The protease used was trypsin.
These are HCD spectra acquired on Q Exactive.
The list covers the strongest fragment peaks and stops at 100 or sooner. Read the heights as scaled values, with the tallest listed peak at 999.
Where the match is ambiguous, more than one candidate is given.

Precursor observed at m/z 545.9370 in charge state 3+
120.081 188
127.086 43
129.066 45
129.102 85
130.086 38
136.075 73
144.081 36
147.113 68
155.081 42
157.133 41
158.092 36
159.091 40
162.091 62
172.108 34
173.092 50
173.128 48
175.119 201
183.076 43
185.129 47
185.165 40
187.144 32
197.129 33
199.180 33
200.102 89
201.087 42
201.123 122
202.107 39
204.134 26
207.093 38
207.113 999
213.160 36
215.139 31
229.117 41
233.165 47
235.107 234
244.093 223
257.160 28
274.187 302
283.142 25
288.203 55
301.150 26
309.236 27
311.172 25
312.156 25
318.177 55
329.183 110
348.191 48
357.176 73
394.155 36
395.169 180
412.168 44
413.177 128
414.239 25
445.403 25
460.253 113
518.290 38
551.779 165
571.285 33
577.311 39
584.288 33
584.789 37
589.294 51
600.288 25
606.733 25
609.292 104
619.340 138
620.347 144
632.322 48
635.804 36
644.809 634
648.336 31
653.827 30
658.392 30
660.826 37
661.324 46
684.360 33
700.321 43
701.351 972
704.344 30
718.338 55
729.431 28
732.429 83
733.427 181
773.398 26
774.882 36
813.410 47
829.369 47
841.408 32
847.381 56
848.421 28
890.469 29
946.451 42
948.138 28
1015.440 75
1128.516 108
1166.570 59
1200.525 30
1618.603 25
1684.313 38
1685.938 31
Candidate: SFLADRVEEEGEVR
Confidence: 0.99
PTMs: none; Formula: C69H110N20O26; Theoretical neutral mass: 1634.7900 Da; Precursor mass error: -0.5 ppm; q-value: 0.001; Order taken from the database: G11-E12
Ion assignments:
a2	207.11
y12 2+	701.35
y11 2+	644.81
y2	274.19
b2	235.11
y1	175.12
immonium F	120.08
y9 2+	551.78
internal VE-CO	201.12
y4	460.25
y10 2+	609.29
y7	847.38
y6	718.34
y5	589.29
b3	348.19
internal LA	185.13
y7-H2O	829.37
y6-H2O	700.32
y8	946.45
internal LA-CO	157.13
internal VE	229.12
y1-NH3	158.09
y11-H2O 2+	635.80
y13 2+	774.88
y5-H2O	571.29
y2-NH3	257.16
y10-H2O 2+	600.29